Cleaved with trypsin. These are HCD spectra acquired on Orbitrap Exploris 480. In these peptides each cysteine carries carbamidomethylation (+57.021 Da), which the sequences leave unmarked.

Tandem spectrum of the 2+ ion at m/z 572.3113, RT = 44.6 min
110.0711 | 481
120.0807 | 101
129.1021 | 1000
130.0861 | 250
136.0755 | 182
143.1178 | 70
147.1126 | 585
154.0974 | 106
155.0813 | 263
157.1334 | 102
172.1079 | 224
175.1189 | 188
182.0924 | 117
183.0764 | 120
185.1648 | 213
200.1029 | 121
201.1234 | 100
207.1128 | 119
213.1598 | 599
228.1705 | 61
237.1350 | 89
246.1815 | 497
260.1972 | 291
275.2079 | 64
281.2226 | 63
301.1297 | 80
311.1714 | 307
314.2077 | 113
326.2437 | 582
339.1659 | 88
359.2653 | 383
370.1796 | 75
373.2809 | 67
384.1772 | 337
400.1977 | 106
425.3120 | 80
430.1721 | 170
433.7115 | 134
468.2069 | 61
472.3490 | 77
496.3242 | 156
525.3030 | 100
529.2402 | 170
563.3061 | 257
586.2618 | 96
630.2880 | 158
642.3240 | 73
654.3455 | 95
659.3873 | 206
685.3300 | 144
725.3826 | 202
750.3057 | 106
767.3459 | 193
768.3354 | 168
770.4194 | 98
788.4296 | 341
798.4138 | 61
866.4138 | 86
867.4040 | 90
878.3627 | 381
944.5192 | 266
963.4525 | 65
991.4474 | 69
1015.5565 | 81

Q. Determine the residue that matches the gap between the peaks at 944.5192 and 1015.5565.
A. A residue mass of 71.0371, that of alanine (A), matches the observed gap of 71.0373.

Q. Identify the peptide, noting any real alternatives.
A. QAGVEYHVLK
Reliability: 99%
Also possible: -

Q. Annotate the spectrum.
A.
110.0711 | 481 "immonium H"
120.0807 | 101 "unknown"
129.1021 | 1000 "y1-H2O"
130.0861 | 250 "y1-NH3"
136.0755 | 182 "immonium Y"
143.1178 | 70 "unknown"
147.1126 | 585 "y1"
154.0974 | 106 "unknown"
155.0813 | 263 "unknown"
157.1334 | 102 "unknown"
172.1079 | 224 "a2"
175.1189 | 188 "unknown"
182.0924 | 117 "b2-H2O"
183.0764 | 120 "b2-NH3"
185.1648 | 213 "VL-CO internal"
200.1029 | 121 "b2"
201.1234 | 100 "unknown"
207.1128 | 119 "unknown"
213.1598 | 599 "VL internal"
228.1705 | 61 "unknown"
237.1350 | 89 "HV internal"
246.1815 | 497 "unknown"
260.1972 | 291 "y2"
275.2079 | 64 "unknown"
281.2226 | 63 "unknown"
301.1297 | 80 "YH internal"
311.1714 | 307 "unknown"
314.2077 | 113 "unknown"
326.2437 | 582 "unknown"
339.1659 | 88 "b4-NH3"
359.2653 | 383 "y3"
370.1796 | 75 "unknown"
373.2809 | 67 "unknown"
384.1772 | 337 "b7-H2O^2+"
400.1977 | 106 "YHV internal"
425.3120 | 80 "unknown"
430.1721 | 170 "EYH internal"
433.7115 | 134 "b8-H2O^2+"
468.2069 | 61 "b5-NH3"
472.3490 | 77 "unknown"
496.3242 | 156 "y4"
525.3030 | 100 "unknown"
529.2402 | 170 "VEYH internal"
563.3061 | 257 "prec-H2O^2+"
586.2618 | 96 "unknown"
630.2880 | 158 "b6-H2O"
642.3240 | 73 "unknown"
654.3455 | 95 "unknown"
659.3873 | 206 "y5"
685.3300 | 144 "unknown"
725.3826 | 202 "unknown"
750.3057 | 106 "unknown"
767.3459 | 193 "b7-H2O"
768.3354 | 168 "b7-NH3"
770.4194 | 98 "y6-H2O"
788.4296 | 341 "y6"
798.4138 | 61 "unknown"
866.4138 | 86 "b8-H2O"
867.4040 | 90 "b8-NH3"
878.3627 | 381 "unknown"
944.5192 | 266 "y8"
963.4525 | 65 "unknown"
991.4474 | 69 "unknown"
1015.5565 | 81 "y9"

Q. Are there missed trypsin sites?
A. No, none.

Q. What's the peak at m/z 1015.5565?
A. The peak at m/z 1015.5565 is the ion y9, which here means the last 9 residues (AGVEYHVLK), charge 1+.